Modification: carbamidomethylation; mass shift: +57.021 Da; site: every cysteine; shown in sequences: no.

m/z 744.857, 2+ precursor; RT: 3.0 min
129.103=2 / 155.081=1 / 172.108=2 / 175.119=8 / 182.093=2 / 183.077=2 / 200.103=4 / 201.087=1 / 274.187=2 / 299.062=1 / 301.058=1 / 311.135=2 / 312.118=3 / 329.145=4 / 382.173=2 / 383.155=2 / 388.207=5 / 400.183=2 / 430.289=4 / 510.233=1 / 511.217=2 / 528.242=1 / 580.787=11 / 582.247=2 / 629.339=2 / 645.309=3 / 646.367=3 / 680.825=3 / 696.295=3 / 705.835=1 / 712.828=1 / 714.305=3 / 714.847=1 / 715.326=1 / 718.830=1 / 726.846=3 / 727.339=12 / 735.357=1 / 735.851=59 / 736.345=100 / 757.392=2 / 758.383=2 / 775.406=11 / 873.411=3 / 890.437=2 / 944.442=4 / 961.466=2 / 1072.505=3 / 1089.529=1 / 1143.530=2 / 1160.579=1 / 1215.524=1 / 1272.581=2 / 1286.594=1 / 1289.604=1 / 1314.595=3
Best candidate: QAEAQADESERVR
P(correct): 0.99
Modifications: none | Molecular formula: C58H97N21O25 | Explained intensity: 90% | Bonds covered: 11 of 12 | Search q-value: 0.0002
Peak identities:
175.119 y1
274.187 y2
430.289 y3
646.367 y5
775.406 y6
388.207 y6²⁺
890.437 y7
961.466 y8
1089.529 y9
580.787 y10²⁺
1289.604 y11
645.309 y11²⁺
680.825 y12²⁺
200.103 b2
329.145 b3
400.183 b4
528.242 b5
714.305 b7
1215.524 b11
1314.595 b12
629.339 y5-NH3
757.392 y6-H2O
758.383 y6-NH3
873.411 y7-NH3
944.442 y8-NH3
1072.505 y9-NH3
1143.530 y10-NH3
1272.581 y11-NH3
182.093 b2-H2O
183.077 b2-NH3
311.135 b3-H2O
312.118 b3-NH3
382.173 b4-H2O
383.155 b4-NH3
510.233 b5-H2O
511.217 b5-NH3
582.247 b6-NH3
696.295 b7-H2O
172.108 a2
1286.594 a12
735.851 precursor-H2O²⁺
736.345 precursor-NH3²⁺
201.087 internal AE

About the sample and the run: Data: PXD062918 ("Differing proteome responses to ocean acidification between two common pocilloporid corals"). Sample source (organism): Stylophora pistillata. The study asks how two pocilloporid corals, Stylophora pistillata and Pocillopora damicornis, adjust their proteomes to ocean acidification. Colonies were kept for about two months in seawater at control (~480 ppm), moderate (~940 ppm) or high (~2800 ppm) pCO2, and whole-body tissue was analysed by label-free quantitative proteomics with three or more replicates per species and treatment. Tissue lysed in 5% SDS buffer with grinding and sonication, reduced (DTT), alkylated (IAA), ethanol-precipitated, digested with trypsin, C18 SPE desalted; label-free LC-MS/MS on Q Exactive HF (P. damicornis) and Orbitrap Fusion Lumos. Conditions of this sample: material: whole body tissue; treatment: seawater pCO2 ~480 ppm (control); time: 62 days; medium: seawater at 28 C; method: Q Exactive HF, label-free. Proteins were cut into peptides with trypsin. Fragmentation used: HCD.